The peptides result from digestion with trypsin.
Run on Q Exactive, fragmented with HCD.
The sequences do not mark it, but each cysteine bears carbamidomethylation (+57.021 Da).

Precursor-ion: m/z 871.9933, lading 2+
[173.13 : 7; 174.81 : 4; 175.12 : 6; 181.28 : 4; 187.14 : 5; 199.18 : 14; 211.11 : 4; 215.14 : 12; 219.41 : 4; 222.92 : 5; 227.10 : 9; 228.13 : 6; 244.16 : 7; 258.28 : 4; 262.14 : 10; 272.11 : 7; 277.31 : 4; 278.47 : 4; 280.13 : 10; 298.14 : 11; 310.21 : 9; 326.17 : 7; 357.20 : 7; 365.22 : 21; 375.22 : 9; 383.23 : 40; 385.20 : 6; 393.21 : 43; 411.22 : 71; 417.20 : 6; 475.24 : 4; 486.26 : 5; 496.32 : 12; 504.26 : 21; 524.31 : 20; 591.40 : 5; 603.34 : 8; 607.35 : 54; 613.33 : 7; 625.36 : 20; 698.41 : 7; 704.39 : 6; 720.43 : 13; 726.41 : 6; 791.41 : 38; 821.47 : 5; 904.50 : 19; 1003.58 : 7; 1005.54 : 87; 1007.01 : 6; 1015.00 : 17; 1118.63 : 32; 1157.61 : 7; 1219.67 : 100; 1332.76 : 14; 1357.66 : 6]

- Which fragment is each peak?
  262.14 (y(2)+ +DK), 375.22 (y(3)+ +L), 504.26 (y(4)+ +E), 603.34 (y(5)+ +V), 704.39 (y(6)+ +T), 791.41 (y(7)+ +S), 904.50 (y(8)+ +L), 1005.54 (y(9)+ +T), 1118.63 (y(10)+ +I), 1219.67 (y(11)+ +T), 1332.76 (y(12)+ +I), 211.11 (b(2)+ +(pyro)-QV), 298.14 (b(3)+ +S), 411.22 (b(4)+ +L), 524.31 (b(5)+ +I), 625.36 (b(6)+ +T), 486.26 (y(4)-H2O+), 280.13 (b(3)-H2O+), 393.21 (b(4)-H2O+), 607.35 (b(6)-H2O+), 720.43 (b(7)-H2O+), 821.47 (b(8)-H2O+), 383.23 (a(4)+), 496.32 (a(5)+), 187.14 (internal IT-CO), 215.14 (internal IT)

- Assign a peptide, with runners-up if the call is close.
  (pyro)-QVSLITITLSTVELDK
ID confidence: secure